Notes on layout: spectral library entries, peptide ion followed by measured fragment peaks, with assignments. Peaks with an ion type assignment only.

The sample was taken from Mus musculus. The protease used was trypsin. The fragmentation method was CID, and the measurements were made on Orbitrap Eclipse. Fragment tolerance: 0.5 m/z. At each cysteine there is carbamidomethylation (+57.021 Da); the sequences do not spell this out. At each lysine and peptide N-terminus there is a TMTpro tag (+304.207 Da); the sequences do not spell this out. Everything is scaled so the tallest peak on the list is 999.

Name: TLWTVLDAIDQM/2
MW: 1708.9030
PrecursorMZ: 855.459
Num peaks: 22
278.04 63 y2
393.21 300 y3
501.20 67 b2-H2O
519.37 57 b2
577.09 58 y5
675.30 69 y6-NH3
692.31 191 y6
705.31 82 b3
788.57 55 b4-H2O
805.32 246 y7
846.48 105 parent-H2O(2+)
904.38 97 y8
905.40 260 b5
1005.45 70 y9
1018.71 538 b6
1019.78 99 b6 13C
1133.69 235 b7
1191.57 66 y10
1204.60 378 b8
1317.75 999 b9
1318.82 174 b9 13C
1432.67 333 b10
Reliability: secure, 99%